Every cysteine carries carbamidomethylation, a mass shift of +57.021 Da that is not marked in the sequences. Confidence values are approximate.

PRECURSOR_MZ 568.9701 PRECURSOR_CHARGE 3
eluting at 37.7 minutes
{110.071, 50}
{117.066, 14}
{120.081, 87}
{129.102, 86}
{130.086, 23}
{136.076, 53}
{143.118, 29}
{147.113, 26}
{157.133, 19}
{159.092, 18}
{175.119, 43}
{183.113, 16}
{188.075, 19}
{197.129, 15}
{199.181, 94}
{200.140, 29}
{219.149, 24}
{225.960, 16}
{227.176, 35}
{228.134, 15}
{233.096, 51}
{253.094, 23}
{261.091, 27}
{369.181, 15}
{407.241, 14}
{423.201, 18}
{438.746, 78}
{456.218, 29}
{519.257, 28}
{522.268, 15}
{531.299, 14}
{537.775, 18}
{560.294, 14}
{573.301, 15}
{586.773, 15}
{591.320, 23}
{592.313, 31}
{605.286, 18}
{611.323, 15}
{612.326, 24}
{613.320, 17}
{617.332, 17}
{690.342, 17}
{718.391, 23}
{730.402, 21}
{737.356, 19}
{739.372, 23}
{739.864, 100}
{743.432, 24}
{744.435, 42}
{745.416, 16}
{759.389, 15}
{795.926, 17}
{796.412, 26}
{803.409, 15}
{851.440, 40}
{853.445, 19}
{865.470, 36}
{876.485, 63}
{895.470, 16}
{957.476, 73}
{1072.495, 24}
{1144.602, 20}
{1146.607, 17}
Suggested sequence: LIVGIHDPDDVDQIR
Reliability: 0.99
Molecular formula: C74H121N21O25 | Calculated monoisotopic mass: 1703.8842 Da | Neutral mass: 1703.888 Da | Order not shown by the fragments: G4-I5, P8-V11, D12-I14
Fragment assignments:
ion	m/z
y1+	175.12
y4+	531.30
y8+	957.48
y9+	1072.50
y10++	605.29
y12++	690.34
y13++	739.86
y14++	796.41
b2+	227.18
y5-NH3+	613.32
a2+	199.18
internal-VGIH	407.24
internal-GIHD	423.20
immonium H	110.07

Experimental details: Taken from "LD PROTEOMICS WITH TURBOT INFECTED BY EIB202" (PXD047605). The sample derives from Scophthalmus maximus. Turbot were injected intraperitoneally with PBS, live Edwardsiella piscicida EIB202, or inactivated EIB202 to test how immune stimulation changes the liver lipid droplet proteome. Liver lipid droplets were isolated 48 hours after injection and analysed by label-free quantitative proteomics. The sample: material: liver lipid droplets; time: 48 hours post-injection; treatment: PBS injection (control). The sample was digested using trypsin. Spectra from Q Exactive HF, fragmentation method HCD.